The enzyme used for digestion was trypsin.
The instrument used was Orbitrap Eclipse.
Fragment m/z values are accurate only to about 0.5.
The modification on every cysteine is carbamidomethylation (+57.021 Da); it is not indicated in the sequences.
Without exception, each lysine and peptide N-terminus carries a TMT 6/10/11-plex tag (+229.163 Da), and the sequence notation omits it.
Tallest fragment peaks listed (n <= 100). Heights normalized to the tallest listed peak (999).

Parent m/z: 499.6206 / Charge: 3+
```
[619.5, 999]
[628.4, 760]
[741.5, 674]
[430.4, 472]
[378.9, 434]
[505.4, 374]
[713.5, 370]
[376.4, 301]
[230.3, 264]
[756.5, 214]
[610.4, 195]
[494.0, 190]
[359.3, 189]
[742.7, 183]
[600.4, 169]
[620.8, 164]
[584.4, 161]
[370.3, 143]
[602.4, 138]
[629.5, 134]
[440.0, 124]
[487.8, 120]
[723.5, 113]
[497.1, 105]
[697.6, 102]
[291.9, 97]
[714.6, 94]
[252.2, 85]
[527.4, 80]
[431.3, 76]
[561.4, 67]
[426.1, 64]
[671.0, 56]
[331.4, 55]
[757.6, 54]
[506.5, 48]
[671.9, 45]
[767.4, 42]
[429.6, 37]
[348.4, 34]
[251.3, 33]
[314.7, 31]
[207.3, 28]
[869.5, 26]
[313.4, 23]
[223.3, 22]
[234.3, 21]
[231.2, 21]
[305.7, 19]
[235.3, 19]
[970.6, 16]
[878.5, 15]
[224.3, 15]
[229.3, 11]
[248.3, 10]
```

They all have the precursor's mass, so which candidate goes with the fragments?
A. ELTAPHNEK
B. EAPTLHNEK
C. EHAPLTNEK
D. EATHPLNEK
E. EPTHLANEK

Selected: B, EAPTLHNEK. Totals of matched b and y ions: 11 for A, 16 for B, 9 for C, 9 for D and 8 for E.

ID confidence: high
Annotation:
b4 2+	314.7
a1	331.4
b1	359.3
y1	376.4
y4 2+	378.9
b2	430.4
b2 iso1	431.3
b6 2+	440.0
b7-H2O 2+	487.8
p-H2O 3+	494.0
b7 2+	497.1
y2	505.4
y2 iso1	506.5
b3	527.4
y3-NH3	602.4
b4-H2O	610.4
y3	619.5
b4	628.4
b4 iso1	629.5
b5-H2O	723.5
b5	741.5
b5 iso1	742.7
y4	756.5
y4 iso1	757.6
y5	869.5
y6	970.6